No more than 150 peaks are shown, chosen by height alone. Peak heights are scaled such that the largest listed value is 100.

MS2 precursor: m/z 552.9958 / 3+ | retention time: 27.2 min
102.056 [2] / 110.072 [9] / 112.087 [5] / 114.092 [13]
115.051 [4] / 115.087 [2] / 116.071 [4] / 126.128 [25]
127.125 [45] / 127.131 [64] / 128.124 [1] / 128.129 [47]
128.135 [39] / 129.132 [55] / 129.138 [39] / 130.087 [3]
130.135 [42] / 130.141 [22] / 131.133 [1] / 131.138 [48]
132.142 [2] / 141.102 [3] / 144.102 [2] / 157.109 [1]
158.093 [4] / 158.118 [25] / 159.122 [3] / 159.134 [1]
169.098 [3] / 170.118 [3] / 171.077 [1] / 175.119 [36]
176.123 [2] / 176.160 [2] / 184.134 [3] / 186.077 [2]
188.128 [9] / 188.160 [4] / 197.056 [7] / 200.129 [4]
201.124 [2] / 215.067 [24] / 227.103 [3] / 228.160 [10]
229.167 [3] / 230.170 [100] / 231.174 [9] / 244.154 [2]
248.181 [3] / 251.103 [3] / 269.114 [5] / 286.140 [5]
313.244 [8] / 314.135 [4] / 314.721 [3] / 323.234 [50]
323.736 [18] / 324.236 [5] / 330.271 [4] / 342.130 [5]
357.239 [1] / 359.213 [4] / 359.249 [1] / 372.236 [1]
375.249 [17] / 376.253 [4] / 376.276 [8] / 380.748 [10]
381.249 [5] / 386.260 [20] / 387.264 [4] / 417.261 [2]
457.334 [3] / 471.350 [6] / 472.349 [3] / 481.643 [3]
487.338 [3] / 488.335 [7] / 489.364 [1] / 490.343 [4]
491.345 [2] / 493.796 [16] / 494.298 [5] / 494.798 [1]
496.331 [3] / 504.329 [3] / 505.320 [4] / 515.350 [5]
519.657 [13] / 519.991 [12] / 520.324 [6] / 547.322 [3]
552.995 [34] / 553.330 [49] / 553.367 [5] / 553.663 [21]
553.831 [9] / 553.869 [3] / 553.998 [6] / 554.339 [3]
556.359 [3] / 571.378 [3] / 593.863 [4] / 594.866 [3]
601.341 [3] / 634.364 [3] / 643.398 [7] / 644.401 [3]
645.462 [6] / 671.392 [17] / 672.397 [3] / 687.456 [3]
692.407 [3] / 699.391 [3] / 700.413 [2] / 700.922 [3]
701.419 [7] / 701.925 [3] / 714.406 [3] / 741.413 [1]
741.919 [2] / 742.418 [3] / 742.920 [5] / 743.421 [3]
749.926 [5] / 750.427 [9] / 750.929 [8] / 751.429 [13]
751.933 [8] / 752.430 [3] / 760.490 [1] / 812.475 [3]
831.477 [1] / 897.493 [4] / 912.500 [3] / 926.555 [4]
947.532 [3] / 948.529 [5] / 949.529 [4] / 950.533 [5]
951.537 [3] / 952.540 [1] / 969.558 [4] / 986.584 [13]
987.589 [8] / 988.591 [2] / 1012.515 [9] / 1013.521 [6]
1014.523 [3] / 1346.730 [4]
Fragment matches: 175.12: y1 +R, 645.46: y3 +IK(tmt), 323.23: y3 2+, 760.49: y4 +D, 380.75: y4 2+, 986.58: y6 +PE, 493.80: y6 2+, 671.39: b3 +(tmt)-NVK(succ), 897.49: b5 +PE, 1012.52: b6 +D, 157.11: y1-H2O, 158.09: y1-NH3, 515.35: y2-NH3, 314.72: y3-NH3 2+, 372.24: y4-NH3 2+, 969.56: y6-NH3, 643.40: a3, 547.32: precursor-NH3 3+, 553.00: precursor 3+, 342.13: internal PED, 812.48: internal PEDIK(tmt), 102.06: imm. E, 112.09: imm. R-NH3, 230.17: whole tag, 126.13: reporter, 127.13: reporter, 127.13: reporter, 128.12: reporter, 128.13: reporter, 128.14: reporter, 129.13: reporter, 129.14: reporter, 130.14: reporter, 130.14: reporter, 131.13: reporter, 131.14: reporter, 132.14: reporter 13C, 176.12: y1 13C, 231.17: whole tag 13C, 323.74: y3 2+ 13C, 324.24: y3 2+ 13C2, 381.25: y4 2+ 13C, 494.30: y6 2+ 13C, 494.80: y6 2+ 13C2, 553.33: precursor 3+ 13C, 553.66: precursor 3+ 13C2, 554.00: precursor 3+ 13C3, 644.40: a3 13C, 672.40: b3 13C, 987.59: y6 13C, 988.59: y6 13C2, 1013.52: b6 13C, 1014.52: b6 13C2
Leading candidate: (tmt)-NVK(succ)PEDIK(tmt)R
Match confidence: high
Modified residues: a TMT 6/10/11-plex tag on the N-terminus, succinylation on K3 and a TMT 6/10/11-plex tag on K8; Chemical formula: C67[13C]8H127N17[15N]2O22; Calculated monoisotopic mass: 1655.9612 Da; Error: +2.6 ppm; Matched intensity: 66%; Source protein: Mitochondrial-processing peptidase subunit alpha (Pmpca, Q9DC61); Location: 470-478; Organism: Mus musculus; Order taken from the database: N1-K3, P4-E5, I7-K8

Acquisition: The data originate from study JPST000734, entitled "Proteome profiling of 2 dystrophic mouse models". Taxonomy: Mus musculus. Protease for the digest: trypsin. The instrument in this experiment was Q Exactive; ions were fragmented by HCD.